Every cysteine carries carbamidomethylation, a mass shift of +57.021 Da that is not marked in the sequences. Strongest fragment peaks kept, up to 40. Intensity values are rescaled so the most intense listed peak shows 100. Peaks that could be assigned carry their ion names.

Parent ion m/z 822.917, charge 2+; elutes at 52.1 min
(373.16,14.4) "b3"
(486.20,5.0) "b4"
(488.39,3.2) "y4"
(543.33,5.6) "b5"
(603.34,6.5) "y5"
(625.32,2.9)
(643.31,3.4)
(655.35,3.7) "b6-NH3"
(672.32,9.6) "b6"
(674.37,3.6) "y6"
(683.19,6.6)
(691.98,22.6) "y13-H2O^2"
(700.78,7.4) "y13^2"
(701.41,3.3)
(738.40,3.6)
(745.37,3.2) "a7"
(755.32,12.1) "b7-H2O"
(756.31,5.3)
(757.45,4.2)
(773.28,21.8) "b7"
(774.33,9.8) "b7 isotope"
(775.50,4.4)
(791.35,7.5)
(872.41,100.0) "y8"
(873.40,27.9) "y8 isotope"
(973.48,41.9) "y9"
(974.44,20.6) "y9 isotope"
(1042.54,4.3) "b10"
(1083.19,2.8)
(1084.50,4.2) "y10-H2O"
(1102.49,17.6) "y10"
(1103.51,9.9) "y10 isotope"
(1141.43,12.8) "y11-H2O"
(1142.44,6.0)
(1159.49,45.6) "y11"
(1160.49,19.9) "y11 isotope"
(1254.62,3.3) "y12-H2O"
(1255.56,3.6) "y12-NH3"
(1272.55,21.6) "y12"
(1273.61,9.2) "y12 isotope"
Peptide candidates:
* MLQLGETPTADEALR | firm, 99%
Molecular formula: C69H117N19O25S; Share of listed intensity explained: 90%; Cleavages seen: 9 of 14; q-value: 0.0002; Organism: Trypanosoma cruzi; Measured neutral mass: 1643.819 Da; Order taken from the database: M1-L2, P8-T9, E12-R15

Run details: In terms of species, the sample is from Trypanosoma cruzi Dm28c. Sample details: strain: Dm28c; genotype: wild type. The sample was digested using trypsin. For these measurements the instrument was LTQ Orbitrap XL ETD. Fragment m/z values are accurate only to about 0.5.